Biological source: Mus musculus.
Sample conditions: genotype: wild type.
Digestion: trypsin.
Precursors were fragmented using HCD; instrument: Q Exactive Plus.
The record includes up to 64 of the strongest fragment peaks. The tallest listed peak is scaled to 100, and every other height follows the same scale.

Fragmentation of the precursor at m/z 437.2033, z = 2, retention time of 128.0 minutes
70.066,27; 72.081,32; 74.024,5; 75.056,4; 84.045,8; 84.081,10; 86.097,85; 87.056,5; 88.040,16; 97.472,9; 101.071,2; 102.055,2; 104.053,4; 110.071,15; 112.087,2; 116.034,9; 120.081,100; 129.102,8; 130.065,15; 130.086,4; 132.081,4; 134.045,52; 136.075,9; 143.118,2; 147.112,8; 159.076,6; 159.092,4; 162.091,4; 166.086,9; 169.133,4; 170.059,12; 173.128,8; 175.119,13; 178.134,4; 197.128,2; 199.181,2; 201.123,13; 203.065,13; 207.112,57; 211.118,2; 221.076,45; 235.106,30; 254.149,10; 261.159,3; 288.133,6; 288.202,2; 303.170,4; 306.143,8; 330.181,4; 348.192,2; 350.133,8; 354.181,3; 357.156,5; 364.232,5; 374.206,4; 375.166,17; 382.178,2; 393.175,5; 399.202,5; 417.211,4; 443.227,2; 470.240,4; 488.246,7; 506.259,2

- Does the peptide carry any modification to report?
  The answer is no.

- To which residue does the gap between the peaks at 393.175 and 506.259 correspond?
  The spacing of 113.084 matches leucine or isoleucine (L/I), whose residue mass is 113.084.

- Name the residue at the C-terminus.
  D = aspartate.

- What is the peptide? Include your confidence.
  SFASLFSD
How sure: 95%

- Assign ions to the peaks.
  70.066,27 unknown; 72.081,32 unknown; 74.024,5 unknown; 75.056,4 unknown; 84.045,8 unknown; 84.081,10 unknown; 86.097,85 imm(L/I); 87.056,5 unknown; 88.040,16 imm(D); 97.472,9 unknown; 101.071,2 unknown; 102.055,2 unknown; 104.053,4 unknown; 110.071,15 unknown; 112.087,2 unknown; 116.034,9 y1-H2O; 120.081,100 imm(F); 129.102,8 unknown; 130.065,15 unknown; 130.086,4 unknown; 132.081,4 unknown; 134.045,52 y1; 136.075,9 unknown; 143.118,2 unknown; 147.112,8 unknown; 159.076,6 int(AS); 159.092,4 unknown; 162.091,4 unknown; 166.086,9 unknown; 169.133,4 unknown; 170.059,12 unknown; 173.128,8 int(SL-CO); 175.119,13 unknown; 178.134,4 unknown; 197.128,2 unknown; 199.181,2 unknown; 201.123,13 int(SL); 203.065,13 y2-H2O; 207.112,57 a2; 211.118,2 unknown; 221.076,45 y2; 235.106,30 b2; 254.149,10 unknown; 261.159,3 int(LF); 288.133,6 b3-H2O; 288.202,2 unknown; 303.170,4 unknown; 306.143,8 b3; 330.181,4 int(SLF-H2O); 348.192,2 int(SLF); 350.133,8 y3-H2O; 354.181,3 unknown; 357.156,5 unknown; 364.232,5 unknown; 374.206,4 unknown; 375.166,17 b4-H2O; 382.178,2 unknown; 393.175,5 b4; 399.202,5 unknown; 417.211,4 unknown; 443.227,2 unknown; 470.240,4 unknown; 488.246,7 b5-H2O; 506.259,2 b5

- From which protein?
  Synapsin-1 (Syn1, O88935), residues 699 to 706 (other genes whose proteins hold it: 2).

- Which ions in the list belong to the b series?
  b2, b3, b4 and b5.

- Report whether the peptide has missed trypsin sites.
  Zero missed sites.